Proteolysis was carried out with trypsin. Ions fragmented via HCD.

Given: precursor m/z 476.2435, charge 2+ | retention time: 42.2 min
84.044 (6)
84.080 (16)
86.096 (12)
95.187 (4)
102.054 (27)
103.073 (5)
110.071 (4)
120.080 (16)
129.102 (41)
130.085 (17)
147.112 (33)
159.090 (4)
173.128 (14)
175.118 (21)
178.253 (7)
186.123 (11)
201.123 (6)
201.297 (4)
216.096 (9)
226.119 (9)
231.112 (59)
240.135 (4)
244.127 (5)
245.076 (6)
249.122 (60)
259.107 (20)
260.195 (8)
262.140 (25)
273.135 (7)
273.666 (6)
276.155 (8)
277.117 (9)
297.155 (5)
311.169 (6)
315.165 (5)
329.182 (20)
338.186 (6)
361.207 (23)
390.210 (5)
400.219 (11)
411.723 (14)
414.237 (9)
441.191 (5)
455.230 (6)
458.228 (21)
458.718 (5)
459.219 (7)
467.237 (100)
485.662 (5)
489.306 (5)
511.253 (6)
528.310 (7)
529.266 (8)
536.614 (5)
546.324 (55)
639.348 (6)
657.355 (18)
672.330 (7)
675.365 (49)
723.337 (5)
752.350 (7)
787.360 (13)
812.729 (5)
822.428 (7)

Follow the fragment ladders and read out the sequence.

A neutral mass of 950.472 Da follows from the precursor at m/z 476.2435 with charge 2+.

Take water plus a proton (19.018) as the start and read the y series from the C-terminus:
y1 147.112: +128.094 = K
y2 262.140: +115.028 = D
y3 361.207: +99.067 = V
y4 489.306: +128.099 = K
y5 546.324: +57.018 = G
y6 675.365: +129.041 = E
y7 822.428: +147.063 = F
From the last y ion up to MH+: 129.05 = E

EFEGKVDK, calculated mass 950.471 Da, is the peptide that was matched.

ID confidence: 0.99
Peak identities: 84.044: Imm-E-H2O | 84.080: Imm-K-NH3 | 102.054: a1 | 120.080: Imm-F | 129.102: y1-H2O | 130.085: y1-NH3 | 147.112: y1 | 186.123: int(GK) | 244.127: y2-H2O | 249.122: a2 | 259.107: b2-H2O | 262.140: y2 | 273.666: y5++ | 277.117: b2 | 297.155: int(EGK-H2O) | 315.165: int(EGK) | 329.182: y6-H2O++ | 338.186: y6++ | 361.207: y3 | 400.219: int(GKVD) | 411.723: y7++ | 467.237: precursor-H2O++ | 489.306: y4 | 528.310: y5-H2O | 546.324: y5 | 657.355: y6-H2O | 672.330: b6-H2O | 675.365: y6 | 787.360: b7-H2O | 822.428: y7